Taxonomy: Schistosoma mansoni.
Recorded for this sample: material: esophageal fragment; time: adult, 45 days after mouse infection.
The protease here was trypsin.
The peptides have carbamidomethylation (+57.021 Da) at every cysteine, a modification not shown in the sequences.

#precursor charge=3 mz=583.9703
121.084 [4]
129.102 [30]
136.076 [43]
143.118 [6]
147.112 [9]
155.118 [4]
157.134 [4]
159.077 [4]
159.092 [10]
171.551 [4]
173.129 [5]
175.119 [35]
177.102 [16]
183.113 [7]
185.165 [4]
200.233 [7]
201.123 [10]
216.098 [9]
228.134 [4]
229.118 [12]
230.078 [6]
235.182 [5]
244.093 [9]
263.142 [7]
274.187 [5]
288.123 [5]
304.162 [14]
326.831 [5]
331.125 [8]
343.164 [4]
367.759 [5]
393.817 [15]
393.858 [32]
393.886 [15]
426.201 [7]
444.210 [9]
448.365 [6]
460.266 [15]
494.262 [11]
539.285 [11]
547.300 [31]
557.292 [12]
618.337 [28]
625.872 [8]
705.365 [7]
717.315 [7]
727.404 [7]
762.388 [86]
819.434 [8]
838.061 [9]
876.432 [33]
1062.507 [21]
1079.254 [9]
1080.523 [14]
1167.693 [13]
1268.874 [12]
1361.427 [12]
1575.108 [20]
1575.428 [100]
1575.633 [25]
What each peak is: 159.077 [int SA], 159.092 [immonium W], 175.119 [y1], 201.123 [a2], 216.098 [int TN], 228.134 [int NL], 229.118 [b2], 274.187 [y2], 331.125 [int DTN], 426.201 [b4-H2O], 444.210 [b4], 460.266 [y3], 539.285 [b5-H2O], 547.300 [y4], 557.292 [b5], 618.337 [y5], 705.365 [y6], 727.404 [b7], 762.388 [y7], 876.432 [y8], 1062.507 [y10-H2O], 1080.523 [y10]
Peptide: IDTNLLGFNGSASWVR (prob. 99%)
Modifications: none
Chemical formula: C78H120N22O24
Calculated mass: 1748.8846 Da
Error: +2.6 ppm
Share of listed intensity explained: 43%
Backbone bonds with an ion: 13 of 15
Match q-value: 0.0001
Protein's organism: Schistosoma mansoni
Precursor neutral mass: 1748.889 Da
Residues the ladder does not order: I1-D2, T3-N4